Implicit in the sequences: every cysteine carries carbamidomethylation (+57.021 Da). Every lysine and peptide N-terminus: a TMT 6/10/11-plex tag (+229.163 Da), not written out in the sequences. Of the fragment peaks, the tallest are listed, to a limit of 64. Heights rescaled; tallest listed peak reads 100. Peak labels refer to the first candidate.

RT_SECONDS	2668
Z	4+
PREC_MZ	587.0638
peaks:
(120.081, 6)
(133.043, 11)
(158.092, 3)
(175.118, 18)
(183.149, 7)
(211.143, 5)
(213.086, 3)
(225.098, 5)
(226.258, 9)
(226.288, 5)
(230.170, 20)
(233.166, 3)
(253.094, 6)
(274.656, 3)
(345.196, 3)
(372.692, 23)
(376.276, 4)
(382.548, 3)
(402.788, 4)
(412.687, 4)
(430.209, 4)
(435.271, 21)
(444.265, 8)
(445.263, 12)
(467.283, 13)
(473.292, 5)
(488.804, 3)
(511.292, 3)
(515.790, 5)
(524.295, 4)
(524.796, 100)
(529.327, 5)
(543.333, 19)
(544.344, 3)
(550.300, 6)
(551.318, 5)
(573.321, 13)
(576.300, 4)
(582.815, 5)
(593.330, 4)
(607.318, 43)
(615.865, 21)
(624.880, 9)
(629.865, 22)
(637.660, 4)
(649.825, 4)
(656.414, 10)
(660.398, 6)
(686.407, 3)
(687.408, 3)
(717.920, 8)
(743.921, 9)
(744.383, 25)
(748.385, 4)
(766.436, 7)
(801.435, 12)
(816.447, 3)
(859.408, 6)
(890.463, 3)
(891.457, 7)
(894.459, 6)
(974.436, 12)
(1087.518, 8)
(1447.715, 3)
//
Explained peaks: 175.12 y1 +R, 435.27 y3 +FI, 550.30 y4 +D, 607.32 y5 +G, 744.38 y6 +H, 372.69 y6^2+, 859.41 y7 +D, 430.21 y7^2+, 974.44 y8 +D, 1087.52 y9 +L, 445.26 b3 +AGS, 576.30 b4 +M, 467.28 b5^2+ +K, 524.80 b6^2+ +D, 573.32 b7^2+ +P, 629.87 b8^2+ +L, 686.41 b9^2+ +L, 743.92 b10^2+ +D, 801.44 b11^2+ +D, 637.66 b14^3+ +HGD, 158.09 y1-NH3, 515.79 b6-H2O^2+, 183.15 internal PL-CO, 211.14 internal PL, 213.09 internal DP, 225.10 internal DH-CO, 253.09 internal DH, 473.29 internal KD, 120.08 immonium F, 230.17 tag ion
Ranking:
- AGSMKDPLLDDHGDFIR, probability 99%
Mods: only the fixed ones | Theoretical neutral mass: 2344.2251 Da | Precursor error: +0.4 ppm | Matched intensity: 68% | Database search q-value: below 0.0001 | Protein's organism: Homo sapiens | Order taken from the database: A1-S3, F15-I16

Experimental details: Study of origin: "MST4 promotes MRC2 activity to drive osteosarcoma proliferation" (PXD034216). Species of origin: Homo sapiens. Sample conditions: strain: SaOS-2; material: osteosarcoma cells; tmt mix: MST4 overexpression and empty vector control, three replicates each. Protease: trypsin. Spectra were acquired by HCD fragmentation; the instrument was Orbitrap Fusion.